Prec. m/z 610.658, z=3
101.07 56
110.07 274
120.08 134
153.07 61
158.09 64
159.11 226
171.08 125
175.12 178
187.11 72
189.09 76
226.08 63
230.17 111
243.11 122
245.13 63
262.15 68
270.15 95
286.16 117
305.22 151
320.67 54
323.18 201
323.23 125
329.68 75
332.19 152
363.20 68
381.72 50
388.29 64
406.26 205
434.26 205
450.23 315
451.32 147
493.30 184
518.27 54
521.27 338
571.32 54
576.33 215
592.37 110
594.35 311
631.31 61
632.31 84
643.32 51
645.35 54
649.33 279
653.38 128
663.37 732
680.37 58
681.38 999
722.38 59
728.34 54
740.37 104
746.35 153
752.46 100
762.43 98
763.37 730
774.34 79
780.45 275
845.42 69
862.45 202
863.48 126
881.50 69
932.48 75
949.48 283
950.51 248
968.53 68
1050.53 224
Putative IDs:
- (tmtpro)-TSTSVTSVNQASTSR, probability 0.99
Modifications: a TMTpro tag on the N-terminus; Elemental formula: C67[13C]7H129N21[15N]2O30; Calculated mass: 1828.9451 Da; Matched intensity: 74%; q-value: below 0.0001; Protein match: Gamma-aminobutyric acid type B receptor subunit 2 (Gabbr2, Q80T41); Position in protein: 772-786; Taxon: Mus musculus; Observed mass: 1828.952 Da; Stretches of unproven order: none
Peak annotations: 175.12: y1, 262.15: y2, 363.20: y3, 450.23: y4, 521.27: y5, 649.33: y6, 763.37: y7, 862.45: y8, 949.48: y9, 1050.53: y10, 406.26: b1, 493.30: b2, 594.35: b3, 681.38: b4, 780.45: b5, 881.50: b6, 968.53: b7, 158.09: y1-NH3, 245.13: y2-NH3, 631.31: y6-H2O, 632.31: y6-NH3, 746.35: y7-NH3, 845.42: y8-NH3, 576.33: b3-H2O, 663.37: b4-H2O, 762.43: b5-H2O, 863.48: b6-H2O, 950.51: b7-H2O, 653.38: a4, 752.46: a5, 159.11: internal SV-CO, 171.08: internal ST-H2O, 187.11: internal SV, 189.09: internal ST, 243.11: internal NQ, 101.07: Imm-Q, 305.22: whole tag

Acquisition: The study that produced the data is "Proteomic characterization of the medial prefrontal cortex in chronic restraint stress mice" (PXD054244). The origin of the sample is Mus musculus. The sample: material: medial prefrontal cortex. Cleaved with trypsin. Recorded on Orbitrap Fusion Lumos.